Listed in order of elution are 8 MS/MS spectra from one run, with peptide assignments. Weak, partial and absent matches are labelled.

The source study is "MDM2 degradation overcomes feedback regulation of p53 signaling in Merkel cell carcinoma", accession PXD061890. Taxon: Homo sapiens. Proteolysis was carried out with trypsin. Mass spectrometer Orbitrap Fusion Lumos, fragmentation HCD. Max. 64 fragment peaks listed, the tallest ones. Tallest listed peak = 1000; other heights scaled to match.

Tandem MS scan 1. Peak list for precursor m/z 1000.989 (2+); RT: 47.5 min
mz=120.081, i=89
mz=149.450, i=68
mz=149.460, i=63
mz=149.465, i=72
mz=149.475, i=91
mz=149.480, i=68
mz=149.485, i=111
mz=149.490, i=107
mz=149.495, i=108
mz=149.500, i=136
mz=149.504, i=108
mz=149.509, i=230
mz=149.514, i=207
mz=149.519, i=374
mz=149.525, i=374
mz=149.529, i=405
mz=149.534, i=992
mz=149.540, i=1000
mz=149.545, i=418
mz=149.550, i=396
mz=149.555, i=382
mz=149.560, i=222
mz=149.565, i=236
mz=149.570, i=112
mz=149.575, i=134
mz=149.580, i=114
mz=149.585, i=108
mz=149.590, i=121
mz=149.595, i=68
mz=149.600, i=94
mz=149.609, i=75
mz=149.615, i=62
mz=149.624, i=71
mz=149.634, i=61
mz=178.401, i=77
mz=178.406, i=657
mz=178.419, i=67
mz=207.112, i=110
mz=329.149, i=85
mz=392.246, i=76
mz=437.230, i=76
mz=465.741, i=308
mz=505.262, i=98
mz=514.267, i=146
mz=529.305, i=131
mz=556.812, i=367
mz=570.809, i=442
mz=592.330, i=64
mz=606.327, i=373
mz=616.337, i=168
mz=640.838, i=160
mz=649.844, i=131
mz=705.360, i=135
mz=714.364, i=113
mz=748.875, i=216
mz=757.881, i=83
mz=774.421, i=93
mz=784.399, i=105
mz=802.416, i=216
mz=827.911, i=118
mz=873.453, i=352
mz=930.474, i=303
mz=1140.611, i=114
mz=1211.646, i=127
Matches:
  [TMTpro]-SHSWAGPLASESASFY (0.99)
Peaks accounted for: {"b8++": 570.809, "b9++": 606.327, "b5+": 873.453, "b6+": 930.474, "b4+": 802.416, "b12-H2O++": 748.875, "b3+": 616.337, "b10-H2O++": 640.838, "b11-H2O++": 705.360, "b2+": 529.305, "b10++": 649.844, "b9+": 1211.646, "b14-H2O++": 827.911, "b8+": 1140.611, "b11++": 714.364, "b4-H2O+": 784.399, "a4+": 774.421, "immonium F": 120.081, "y2+": 329.149, "b12++": 757.881, "b1+": 392.246}

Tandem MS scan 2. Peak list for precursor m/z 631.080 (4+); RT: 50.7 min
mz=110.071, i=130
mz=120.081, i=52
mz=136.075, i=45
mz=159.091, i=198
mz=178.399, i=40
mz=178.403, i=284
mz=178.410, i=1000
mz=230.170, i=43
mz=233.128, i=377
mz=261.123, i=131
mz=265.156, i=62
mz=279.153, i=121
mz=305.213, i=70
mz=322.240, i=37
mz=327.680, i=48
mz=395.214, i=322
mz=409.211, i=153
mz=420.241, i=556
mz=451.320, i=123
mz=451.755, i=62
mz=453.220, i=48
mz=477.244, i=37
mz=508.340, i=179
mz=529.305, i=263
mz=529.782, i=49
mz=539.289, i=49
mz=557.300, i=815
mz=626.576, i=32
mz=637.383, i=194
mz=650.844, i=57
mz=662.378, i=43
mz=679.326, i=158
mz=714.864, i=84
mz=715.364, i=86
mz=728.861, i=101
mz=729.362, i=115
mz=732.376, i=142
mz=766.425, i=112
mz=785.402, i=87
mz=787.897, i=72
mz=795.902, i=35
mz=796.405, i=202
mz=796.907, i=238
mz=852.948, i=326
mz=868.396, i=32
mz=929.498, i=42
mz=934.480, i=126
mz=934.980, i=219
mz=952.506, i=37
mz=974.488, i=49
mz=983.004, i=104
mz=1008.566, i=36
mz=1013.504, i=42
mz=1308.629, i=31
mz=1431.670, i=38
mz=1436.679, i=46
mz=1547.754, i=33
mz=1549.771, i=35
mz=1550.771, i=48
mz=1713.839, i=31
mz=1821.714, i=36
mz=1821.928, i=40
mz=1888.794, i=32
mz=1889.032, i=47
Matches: no reliable match

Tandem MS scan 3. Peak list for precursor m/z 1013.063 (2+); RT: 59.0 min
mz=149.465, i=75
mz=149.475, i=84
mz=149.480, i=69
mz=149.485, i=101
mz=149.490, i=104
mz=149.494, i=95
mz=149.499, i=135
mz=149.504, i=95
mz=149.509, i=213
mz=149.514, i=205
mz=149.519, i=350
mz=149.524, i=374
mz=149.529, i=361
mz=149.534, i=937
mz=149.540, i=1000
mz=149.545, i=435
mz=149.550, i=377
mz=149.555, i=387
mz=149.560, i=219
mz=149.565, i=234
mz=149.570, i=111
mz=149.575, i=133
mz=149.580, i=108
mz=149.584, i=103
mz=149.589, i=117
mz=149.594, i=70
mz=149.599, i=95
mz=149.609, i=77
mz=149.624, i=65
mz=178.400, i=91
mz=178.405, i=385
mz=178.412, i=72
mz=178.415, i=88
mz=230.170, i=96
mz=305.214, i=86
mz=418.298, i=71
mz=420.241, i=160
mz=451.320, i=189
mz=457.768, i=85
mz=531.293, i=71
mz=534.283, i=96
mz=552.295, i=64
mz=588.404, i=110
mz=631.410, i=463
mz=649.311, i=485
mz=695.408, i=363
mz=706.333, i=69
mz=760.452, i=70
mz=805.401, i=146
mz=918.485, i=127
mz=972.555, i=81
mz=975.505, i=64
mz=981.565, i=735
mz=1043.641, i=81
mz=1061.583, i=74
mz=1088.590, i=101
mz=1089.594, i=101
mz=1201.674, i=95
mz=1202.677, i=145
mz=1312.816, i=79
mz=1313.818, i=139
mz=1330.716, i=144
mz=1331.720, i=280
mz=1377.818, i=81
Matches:
  [TMTpro]-DNN[Deamidated]GVIGLLEPM[Oxidation]K[TMTpro] (0.95)
Peaks accounted for: {"b3+": 649.311, "y3-CH4SO+": 631.410, "y3+": 695.408, "y1+": 451.320, "b1+": 420.241, "b5+": 805.401, "b10+": 1330.716, "b6+": 918.485, "b8+ iso1": 1089.594, "b8+": 1088.590, "b2+": 534.283, "b9+": 1201.674, "tag ion": 305.214, "y7-CH4SO+": 1043.641, "y10-CH4SO+": 1312.816, "y4-CH4SO+": 760.452, "b4+": 706.333, "b7+": 975.505}

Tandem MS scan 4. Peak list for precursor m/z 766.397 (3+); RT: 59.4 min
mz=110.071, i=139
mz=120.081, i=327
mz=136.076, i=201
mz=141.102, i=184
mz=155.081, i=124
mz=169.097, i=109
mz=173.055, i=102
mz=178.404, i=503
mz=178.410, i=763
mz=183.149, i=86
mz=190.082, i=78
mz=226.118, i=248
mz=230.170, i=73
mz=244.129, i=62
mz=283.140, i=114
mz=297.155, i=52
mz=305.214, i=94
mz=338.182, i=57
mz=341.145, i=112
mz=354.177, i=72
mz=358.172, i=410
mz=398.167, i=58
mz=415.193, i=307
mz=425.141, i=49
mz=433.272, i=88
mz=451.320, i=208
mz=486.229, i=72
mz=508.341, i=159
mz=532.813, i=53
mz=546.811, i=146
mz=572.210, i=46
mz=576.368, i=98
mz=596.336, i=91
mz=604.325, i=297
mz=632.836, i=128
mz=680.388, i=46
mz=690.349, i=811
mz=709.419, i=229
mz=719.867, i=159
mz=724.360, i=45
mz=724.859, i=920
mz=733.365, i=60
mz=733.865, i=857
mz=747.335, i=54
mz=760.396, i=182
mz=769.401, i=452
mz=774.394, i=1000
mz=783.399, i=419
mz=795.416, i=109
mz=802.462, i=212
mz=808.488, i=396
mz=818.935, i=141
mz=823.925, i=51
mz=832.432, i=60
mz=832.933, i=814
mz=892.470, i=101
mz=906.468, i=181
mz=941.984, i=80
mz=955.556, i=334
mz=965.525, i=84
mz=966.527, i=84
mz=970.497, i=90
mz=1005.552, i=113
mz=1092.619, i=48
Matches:
  [TMTpro]-QYLVFHDGDSVVFAGPAGN (0.90)
Peaks accounted for: {"b11-H2O++": 774.394, "b10-H2O++": 724.859, "b10++": 733.865, "b12++": 832.933, "b9++": 690.349, "b11++": 783.399, "y4+": 358.172, "b4+": 808.488, "b5+": 955.556, "immonium F": 120.081, "y5+": 415.193, "b7++": 604.325, "AGP internal": 226.118, "b3+": 709.419, "immonium Y": 136.076, "PA-CO internal": 141.102, "b13++": 906.468, "b6++": 546.811, "immonium H": 110.071, "b8++": 632.836, "GP internal": 155.081, "GPAG internal": 283.140, "y4-NH3+": 341.145, "PA internal": 169.097, "y2-NH3+": 173.055, "tag ion": 305.214, "b2+": 596.336, "b15++": 970.497, "b1+": 433.272, "b14++": 941.984, "y2+": 190.082, "y6+": 486.229, "y5-NH3+": 398.167, "AGPA internal": 297.155, "b12-H2O++": 823.925, "HDGD internal": 425.141, "b6+": 1092.619}

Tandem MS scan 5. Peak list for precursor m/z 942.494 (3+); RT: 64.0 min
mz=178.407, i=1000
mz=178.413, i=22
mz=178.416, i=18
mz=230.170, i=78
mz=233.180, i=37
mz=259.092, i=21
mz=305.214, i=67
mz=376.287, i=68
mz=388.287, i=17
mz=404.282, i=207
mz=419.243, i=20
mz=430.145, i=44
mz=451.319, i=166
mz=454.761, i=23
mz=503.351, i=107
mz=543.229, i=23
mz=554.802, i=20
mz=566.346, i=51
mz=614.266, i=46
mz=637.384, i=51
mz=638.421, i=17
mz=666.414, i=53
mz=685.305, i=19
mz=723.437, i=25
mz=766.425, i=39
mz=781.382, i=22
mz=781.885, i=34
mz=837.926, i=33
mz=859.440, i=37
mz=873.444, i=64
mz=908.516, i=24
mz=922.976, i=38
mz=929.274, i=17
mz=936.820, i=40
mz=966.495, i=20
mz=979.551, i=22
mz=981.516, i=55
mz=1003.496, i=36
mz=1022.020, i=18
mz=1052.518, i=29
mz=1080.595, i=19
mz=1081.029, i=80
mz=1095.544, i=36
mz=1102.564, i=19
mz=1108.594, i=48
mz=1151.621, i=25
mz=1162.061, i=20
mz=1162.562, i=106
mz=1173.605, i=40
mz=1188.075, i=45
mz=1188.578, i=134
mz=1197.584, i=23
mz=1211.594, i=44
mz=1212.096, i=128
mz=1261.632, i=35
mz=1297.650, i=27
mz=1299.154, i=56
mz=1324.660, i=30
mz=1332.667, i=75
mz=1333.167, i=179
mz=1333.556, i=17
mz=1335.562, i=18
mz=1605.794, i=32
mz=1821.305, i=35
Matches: no peptide assigned

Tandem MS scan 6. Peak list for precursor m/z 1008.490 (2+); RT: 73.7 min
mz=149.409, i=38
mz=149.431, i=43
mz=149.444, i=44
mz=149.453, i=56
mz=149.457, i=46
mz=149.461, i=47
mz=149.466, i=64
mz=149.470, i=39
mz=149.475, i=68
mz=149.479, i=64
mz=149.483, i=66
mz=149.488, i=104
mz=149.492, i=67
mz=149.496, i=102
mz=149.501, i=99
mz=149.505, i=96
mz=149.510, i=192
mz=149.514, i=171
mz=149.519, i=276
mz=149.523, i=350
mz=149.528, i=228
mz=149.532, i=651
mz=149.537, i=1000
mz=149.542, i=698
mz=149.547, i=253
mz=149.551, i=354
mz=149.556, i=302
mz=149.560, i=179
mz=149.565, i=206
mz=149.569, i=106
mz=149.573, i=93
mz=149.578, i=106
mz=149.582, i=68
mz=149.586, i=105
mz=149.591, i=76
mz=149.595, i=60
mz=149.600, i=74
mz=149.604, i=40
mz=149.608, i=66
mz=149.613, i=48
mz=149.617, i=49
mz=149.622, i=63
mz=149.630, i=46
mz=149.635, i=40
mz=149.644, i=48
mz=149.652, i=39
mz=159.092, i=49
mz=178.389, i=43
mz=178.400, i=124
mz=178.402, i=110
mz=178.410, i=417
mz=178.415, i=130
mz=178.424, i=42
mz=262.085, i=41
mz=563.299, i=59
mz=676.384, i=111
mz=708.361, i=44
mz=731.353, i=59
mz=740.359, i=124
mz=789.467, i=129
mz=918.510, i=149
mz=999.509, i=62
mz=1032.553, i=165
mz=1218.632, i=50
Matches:
  [TMTpro]-EEILENWNM[Oxidation]FVGSQ (0.60)
  none of these (0.40)
Peaks accounted for: {"b6+": 1032.553, "b5+": 918.510, "b4+": 789.467, "b3+": 676.384, "b2+": 563.299, "b7+": 1218.632, "immonium W": 159.092}

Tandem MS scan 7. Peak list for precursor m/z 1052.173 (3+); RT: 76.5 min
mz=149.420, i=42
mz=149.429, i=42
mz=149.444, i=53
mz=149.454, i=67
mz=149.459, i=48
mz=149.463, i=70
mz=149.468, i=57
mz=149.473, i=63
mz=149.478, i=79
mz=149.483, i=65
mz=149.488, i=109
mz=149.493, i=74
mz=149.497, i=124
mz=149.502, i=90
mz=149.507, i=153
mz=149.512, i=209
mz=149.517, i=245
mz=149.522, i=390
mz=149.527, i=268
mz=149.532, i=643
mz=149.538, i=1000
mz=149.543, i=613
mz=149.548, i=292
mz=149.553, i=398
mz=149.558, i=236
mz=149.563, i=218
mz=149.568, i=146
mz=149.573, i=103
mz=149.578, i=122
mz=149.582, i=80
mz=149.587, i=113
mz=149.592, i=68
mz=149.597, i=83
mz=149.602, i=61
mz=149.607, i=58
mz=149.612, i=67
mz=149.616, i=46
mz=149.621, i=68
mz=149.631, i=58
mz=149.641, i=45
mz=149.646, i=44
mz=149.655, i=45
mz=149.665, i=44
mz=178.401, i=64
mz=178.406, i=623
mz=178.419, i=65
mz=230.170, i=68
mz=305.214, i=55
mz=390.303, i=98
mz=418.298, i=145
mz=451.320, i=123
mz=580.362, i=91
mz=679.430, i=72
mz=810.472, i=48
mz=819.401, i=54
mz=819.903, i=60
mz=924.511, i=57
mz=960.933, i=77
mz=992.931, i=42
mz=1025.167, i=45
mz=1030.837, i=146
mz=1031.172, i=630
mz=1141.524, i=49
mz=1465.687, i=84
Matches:
  [TMTpro]-IM[Oxidation]QSSSEVGYDAMAGDFVNMVEK[TMTpro] plus a sodium ion in place of a proton (+21.982 Da), site not determined (0.25)
  [TMTpro]-IMQSSSEVGYDAM[Oxidation]AGDFVNMVEK[TMTpro] and a sodium ion in place of a proton (+21.982 Da), position not fixed by the fragments (0.15)
  none of these (0.60)
Too few site-determining ions to place the modification firmly.
Peaks accounted for for the leading candidate: {"precursor-CH4SO+++": 1030.837, "b1+": 418.298, "y1+": 451.320, "a1+": 390.303, "y2+": 580.362, "y3+": 679.430, "y12++ iso1": 819.903, "y5+": 924.511, "tag ion": 305.214, "y12++": 819.401, "y4+": 810.472}

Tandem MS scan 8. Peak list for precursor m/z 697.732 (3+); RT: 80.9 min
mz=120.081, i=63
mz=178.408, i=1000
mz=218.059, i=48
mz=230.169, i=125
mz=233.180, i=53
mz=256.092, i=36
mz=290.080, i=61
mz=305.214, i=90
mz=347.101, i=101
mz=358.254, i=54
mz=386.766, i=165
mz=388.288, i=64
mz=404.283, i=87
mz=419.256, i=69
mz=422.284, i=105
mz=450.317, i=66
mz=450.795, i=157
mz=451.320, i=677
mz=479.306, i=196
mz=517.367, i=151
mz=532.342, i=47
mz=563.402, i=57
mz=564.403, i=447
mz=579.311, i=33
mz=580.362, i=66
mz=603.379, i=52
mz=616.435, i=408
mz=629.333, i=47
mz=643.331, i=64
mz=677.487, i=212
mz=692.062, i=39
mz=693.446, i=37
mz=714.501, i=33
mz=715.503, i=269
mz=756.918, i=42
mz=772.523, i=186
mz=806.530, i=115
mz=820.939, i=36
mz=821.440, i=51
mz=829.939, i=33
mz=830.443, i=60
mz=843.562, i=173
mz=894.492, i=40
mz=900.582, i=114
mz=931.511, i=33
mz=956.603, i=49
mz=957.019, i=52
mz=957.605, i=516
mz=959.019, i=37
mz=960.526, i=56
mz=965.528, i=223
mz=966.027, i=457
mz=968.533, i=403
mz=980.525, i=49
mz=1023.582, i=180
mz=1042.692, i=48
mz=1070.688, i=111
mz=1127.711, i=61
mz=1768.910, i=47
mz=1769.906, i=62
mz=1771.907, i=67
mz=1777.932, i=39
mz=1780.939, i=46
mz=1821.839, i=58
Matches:
  [TMTpro]-NLATTVTEEILEK[TMTpro] + a sodium ion in place of a proton (+21.982 Da) (site open) (0.40)
  none of these (0.60)
Peaks accounted for: {"y1+": 451.320, "y4+": 806.530, "tag ion": 305.214, "b1+": 419.256, "y2+": 580.362, "b3+": 603.379, "b2+": 532.342, "precursor-NH3+++": 692.062, "y3+": 693.446}